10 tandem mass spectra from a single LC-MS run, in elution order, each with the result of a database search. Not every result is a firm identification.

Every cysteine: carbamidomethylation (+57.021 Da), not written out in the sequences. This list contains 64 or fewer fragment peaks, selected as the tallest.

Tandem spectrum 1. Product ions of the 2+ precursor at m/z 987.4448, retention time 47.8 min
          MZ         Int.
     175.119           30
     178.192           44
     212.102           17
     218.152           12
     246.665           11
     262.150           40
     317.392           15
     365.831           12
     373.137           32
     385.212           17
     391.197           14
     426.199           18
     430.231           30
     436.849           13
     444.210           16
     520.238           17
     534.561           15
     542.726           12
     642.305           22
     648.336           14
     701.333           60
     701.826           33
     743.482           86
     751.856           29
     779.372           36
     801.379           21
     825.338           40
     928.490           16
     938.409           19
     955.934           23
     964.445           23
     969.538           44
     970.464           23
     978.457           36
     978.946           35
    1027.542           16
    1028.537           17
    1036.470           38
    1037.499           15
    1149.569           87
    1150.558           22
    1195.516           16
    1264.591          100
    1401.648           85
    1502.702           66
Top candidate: GT(fo)ADVTHDLQEMKEESR
ID confidence: 0.30
Also possible: (fo)-GTADVTHDLQEMKEESR (prob. 0.25)
Annotated peaks, assuming the first: 175.12: y1 | 262.15: y2 | 373.14: b4 | 391.20: y3 | 520.24: y4 | 648.34: y5 | 701.33: y11++ | 751.86: y12++ | 779.37: y6 | 801.38: y13++ | 825.34: b8 | 938.41: b9 | 978.46: p-H2O++ | 978.95: p-NH3++ | 1036.47: y8 | 1149.57: y9 | 1195.52: b11 | 1264.59: y10 | 1401.65: y11 | 1502.70: y12

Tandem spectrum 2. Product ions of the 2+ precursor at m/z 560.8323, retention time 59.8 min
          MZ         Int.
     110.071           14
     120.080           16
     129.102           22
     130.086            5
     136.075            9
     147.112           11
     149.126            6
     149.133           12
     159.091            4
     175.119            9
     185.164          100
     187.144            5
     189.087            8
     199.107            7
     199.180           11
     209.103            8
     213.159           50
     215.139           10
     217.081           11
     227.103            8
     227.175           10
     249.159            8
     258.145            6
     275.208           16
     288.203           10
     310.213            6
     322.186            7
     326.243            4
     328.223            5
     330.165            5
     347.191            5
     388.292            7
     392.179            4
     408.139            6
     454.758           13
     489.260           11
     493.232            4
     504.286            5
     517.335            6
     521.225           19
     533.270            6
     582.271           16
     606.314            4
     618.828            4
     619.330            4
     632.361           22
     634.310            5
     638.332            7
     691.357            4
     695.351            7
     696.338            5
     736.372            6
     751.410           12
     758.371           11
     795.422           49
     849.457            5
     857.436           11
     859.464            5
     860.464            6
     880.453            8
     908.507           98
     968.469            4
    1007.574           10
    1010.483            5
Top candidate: LVLYDEIKK
ID confidence: 0.50
Also possible: LVLYDELKK (prob. 0.50)
Annotated peaks, assuming the first: 129.10: y1-H2O | 130.09: y1-NH3 | 136.08: imm(Y) | 147.11: y1 | 185.16: a2 | 213.16: b2 | 275.21: y2 | 326.24: b3 | 388.29: y3 | 392.18: internal LYD | 408.14: internal YDE | 454.76: y7++ | 517.34: y4 | 521.23: internal LYDE | 632.36: y5 | 795.42: y6 | 908.51: y7 | 1007.57: y8

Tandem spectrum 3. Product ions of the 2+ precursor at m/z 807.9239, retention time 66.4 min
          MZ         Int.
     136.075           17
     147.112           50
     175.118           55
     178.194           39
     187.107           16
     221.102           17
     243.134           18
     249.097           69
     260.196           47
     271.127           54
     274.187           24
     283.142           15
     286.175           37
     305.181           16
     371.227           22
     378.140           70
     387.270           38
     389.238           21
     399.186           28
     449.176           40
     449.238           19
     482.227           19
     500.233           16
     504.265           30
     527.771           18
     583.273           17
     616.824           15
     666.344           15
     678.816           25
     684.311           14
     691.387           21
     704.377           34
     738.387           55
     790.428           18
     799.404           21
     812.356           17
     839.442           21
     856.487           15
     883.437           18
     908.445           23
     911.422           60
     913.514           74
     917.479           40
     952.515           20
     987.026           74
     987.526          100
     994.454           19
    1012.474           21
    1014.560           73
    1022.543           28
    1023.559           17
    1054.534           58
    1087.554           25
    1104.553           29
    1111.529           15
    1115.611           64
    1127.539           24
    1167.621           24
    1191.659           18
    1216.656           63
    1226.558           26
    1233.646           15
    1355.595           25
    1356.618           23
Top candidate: (fo)-EIQTTTGNQQVLVR
ID confidence: 0.85
Annotated peaks: 175.12: y1 | 243.13: a2 | 271.13: b2 | 274.19: y2 | 387.27: y3 | 399.19: b3 | 482.23: b4-H2O | 500.23: b4 | 583.27: b5-H2O | 684.31: b6-H2O | 799.40: p-NH3++ | 856.49: y7 | 913.51: y8 | 1014.56: y9 | 1115.61: y10 | 1216.66: y11

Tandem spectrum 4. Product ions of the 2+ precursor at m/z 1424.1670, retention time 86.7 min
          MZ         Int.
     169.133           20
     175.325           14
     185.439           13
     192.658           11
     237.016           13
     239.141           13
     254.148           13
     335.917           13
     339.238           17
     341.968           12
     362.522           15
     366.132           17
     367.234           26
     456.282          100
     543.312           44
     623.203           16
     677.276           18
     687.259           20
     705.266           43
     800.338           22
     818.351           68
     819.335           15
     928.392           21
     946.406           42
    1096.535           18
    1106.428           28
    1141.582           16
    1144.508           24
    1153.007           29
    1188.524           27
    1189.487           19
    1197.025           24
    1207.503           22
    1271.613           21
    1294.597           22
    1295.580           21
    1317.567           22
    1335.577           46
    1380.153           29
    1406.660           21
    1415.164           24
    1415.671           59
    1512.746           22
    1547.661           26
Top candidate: ESGYMHIQCTKPDTVGSALNDSPVGLA
ID confidence: 0.90
Annotated peaks: 254.15: internal PVG | 367.23: internal PVGL | 456.28: y5 | 543.31: y6 | 687.26: b6-H2O | 705.27: b6 | 800.34: b7-H2O | 818.35: b7 | 928.39: b8-H2O | 946.41: b8 | 1106.43: b9 | 1144.51: b21-NH3++ | 1153.01: b21++ | 1189.49: b10-H2O | 1207.50: b10 | 1294.60: b24++ | 1317.57: b11-H2O | 1335.58: b11 | 1415.16: p-H2O++ | 1415.67: p-NH3++ | 1512.75: y16 | 1547.66: b13

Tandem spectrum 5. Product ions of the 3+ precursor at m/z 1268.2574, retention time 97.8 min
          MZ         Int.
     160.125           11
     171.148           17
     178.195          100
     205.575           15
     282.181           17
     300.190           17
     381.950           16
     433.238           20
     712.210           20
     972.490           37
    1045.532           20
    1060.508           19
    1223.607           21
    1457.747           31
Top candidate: VVTVSSATHYVAELNMDDLQSSACYSPHAAYAQSK via the M+2 peak
ID confidence: 0.60
Annotated peaks: 171.15: a2 | 282.18: b3-H2O | 300.19: b3 | 433.24: y4 | 972.49: y9 | 1045.53: b10 | 1457.75: b14

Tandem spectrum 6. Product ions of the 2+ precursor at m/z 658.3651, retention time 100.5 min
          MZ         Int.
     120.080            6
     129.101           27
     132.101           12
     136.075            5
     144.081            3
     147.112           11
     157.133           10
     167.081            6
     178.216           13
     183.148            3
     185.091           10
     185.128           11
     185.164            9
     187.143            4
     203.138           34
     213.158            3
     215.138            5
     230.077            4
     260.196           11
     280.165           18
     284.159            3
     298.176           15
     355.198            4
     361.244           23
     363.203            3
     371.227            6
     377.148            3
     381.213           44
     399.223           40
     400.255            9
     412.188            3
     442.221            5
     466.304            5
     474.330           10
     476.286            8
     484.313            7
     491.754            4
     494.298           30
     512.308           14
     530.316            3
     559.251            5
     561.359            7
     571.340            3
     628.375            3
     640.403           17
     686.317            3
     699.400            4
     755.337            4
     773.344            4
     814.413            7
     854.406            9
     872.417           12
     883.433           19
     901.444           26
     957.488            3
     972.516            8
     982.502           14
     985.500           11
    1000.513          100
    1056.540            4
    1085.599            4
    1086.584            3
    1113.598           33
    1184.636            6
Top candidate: KPPTFGDASVIAL
ID confidence: 0.85
Annotated peaks: 120.08: imm(F) | 132.10: y1 | 185.13: y2-H2O | 203.14: y2 | 371.23: internal ASVI | 442.22: b9-H2O++ | 484.31: y5-H2O | 491.75: b10-H2O++ | 814.41: b8 | 883.43: b9-H2O | 901.44: b9 | 972.52: a10 | 982.50: b10-H2O | 1000.51: b10 | 1085.60: a11 | 1113.60: b11 | 1184.64: b12

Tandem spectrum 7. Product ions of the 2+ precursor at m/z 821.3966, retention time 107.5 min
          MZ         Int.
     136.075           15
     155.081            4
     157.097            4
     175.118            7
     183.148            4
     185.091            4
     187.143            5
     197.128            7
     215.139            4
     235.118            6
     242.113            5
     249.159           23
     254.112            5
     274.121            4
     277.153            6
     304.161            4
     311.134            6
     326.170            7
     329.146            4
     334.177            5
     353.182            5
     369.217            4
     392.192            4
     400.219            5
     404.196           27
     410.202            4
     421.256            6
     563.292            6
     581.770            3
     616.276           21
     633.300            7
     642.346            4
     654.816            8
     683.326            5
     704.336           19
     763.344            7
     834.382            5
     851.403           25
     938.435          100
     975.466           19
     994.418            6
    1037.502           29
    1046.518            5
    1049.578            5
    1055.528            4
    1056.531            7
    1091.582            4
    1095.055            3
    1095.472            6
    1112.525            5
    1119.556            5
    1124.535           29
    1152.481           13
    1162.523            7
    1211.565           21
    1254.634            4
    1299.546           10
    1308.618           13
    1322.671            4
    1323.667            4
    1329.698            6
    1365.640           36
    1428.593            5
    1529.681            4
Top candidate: LYGPSSVSFADD(-h2o)FVR
ID confidence: 0.45
Also possible: LYGPSSVSFAD(-h2o)DFVR (prob. 0.45)
Annotated peaks, assuming the first: 136.08: imm(Y) | 155.08: internal GP | 157.10: internal PS-CO | 175.12: y1 | 185.09: internal PS | 242.11: internal GPS | 249.16: a2 | 277.15: b2 | 329.15: internal GPSS | 334.18: b3 | 421.26: y3 | 616.28: y5-NH3 | 633.30: y5 | 654.82: y12++ | 683.33: y13++ | 704.34: y6 | 834.38: y7-NH3 | 851.40: y7 | 938.44: y8 | 1037.50: y9 | 1124.54: b11 | 1211.57: y11 | 1308.62: y12 | 1365.64: y13

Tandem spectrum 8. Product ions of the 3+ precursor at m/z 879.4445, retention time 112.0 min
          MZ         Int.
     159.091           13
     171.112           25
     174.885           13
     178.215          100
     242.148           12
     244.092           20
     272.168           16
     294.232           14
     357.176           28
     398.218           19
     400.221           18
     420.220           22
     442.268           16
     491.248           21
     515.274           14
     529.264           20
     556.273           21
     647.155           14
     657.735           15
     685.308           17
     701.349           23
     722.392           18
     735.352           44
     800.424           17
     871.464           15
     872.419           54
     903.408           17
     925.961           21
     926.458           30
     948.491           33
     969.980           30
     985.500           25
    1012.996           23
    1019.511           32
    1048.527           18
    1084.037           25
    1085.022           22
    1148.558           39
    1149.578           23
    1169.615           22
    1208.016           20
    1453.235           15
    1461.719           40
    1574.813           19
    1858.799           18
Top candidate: LGEGIAASPEHIDVVYLHGYGWPR
ID confidence: 0.99
Annotated peaks: 159.09: imm(W) | 171.11: b2 | 242.15: internal GIA | 244.09: internal GEG | 272.17: y2 | 357.18: b4 | 515.27: y4 | 735.35: y6 | 872.42: y7 | 985.50: y8 | 1013.00: y17++ | 1048.53: y18++ | 1084.04: y19++ | 1148.56: y9 | 1461.72: y12 | 1574.81: y13

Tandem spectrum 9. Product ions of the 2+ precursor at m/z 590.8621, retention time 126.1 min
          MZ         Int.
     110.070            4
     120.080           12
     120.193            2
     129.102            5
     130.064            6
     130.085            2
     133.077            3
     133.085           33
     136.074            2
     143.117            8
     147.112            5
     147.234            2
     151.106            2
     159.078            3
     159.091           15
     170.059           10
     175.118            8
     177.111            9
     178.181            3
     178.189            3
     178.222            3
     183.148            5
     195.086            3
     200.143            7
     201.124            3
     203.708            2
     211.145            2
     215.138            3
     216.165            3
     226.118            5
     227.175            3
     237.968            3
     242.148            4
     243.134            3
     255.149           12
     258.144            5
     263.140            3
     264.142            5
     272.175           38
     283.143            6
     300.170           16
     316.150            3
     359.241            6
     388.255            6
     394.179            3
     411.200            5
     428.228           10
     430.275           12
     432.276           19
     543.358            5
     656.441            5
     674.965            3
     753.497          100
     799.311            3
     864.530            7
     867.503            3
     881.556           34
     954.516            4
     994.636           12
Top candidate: WLQPLLAAIR
ID confidence: 0.99
Annotated peaks: 159.09: imm(W) | 175.12: y1 | 183.15: internal PL-CO | 211.15: internal PL | 226.12: internal QP | 227.18: internal LL | 242.15: internal LQ | 272.18: a2 | 300.17: b2 | 359.24: y3 | 411.20: b3-NH3 | 428.23: b3 | 430.28: y4 | 543.36: y5 | 656.44: y6 | 753.50: y7 | 864.53: y8-NH3 | 881.56: y8 | 994.64: y9

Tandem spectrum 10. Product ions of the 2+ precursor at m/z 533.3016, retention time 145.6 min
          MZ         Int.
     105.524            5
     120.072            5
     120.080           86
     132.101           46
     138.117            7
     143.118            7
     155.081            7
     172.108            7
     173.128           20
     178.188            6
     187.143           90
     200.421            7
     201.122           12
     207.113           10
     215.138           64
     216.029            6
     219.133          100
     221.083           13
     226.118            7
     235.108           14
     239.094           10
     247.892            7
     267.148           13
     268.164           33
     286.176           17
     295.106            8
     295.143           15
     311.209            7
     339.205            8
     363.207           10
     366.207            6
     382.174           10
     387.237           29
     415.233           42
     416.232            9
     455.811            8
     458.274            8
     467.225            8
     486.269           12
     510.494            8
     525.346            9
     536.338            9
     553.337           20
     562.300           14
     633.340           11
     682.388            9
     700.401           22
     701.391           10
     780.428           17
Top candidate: TLAPGLFFSL
ID confidence: 0.99
Annotated peaks: 120.08: imm(F) | 132.10: y1 | 155.08: internal PG | 187.14: a2 | 201.12: y2-H2O | 207.11: internal FS-CO | 215.14: b2 | 219.13: y2 | 226.12: internal APG | 235.11: internal FS | 267.15: internal FF-CO | 268.16: b3-H2O | 286.18: b3 | 295.14: internal FF | 382.17: internal FFS | 415.23: internal PGLF | 553.34: b6 | 562.30: internal PGLFF | 682.39: b7-H2O | 700.40: b7 | 780.43: y7

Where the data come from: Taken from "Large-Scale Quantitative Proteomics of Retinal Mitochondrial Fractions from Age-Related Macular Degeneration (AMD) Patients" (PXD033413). The sample was taken from Homo sapiens. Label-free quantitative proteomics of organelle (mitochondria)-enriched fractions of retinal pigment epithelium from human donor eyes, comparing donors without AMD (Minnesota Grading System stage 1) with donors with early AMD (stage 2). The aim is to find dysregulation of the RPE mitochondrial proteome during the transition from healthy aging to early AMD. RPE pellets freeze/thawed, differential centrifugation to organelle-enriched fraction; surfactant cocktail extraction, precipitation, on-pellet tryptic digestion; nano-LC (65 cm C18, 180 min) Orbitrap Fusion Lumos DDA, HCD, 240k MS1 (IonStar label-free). Experimental condition: material: retinal pigment epithelium, organelle-enriched fraction; clinical group: early AMD (Minnesota Grading System stage 2). The digesting enzyme was trypsin. Mass spectrometer used: Orbitrap Fusion Lumos.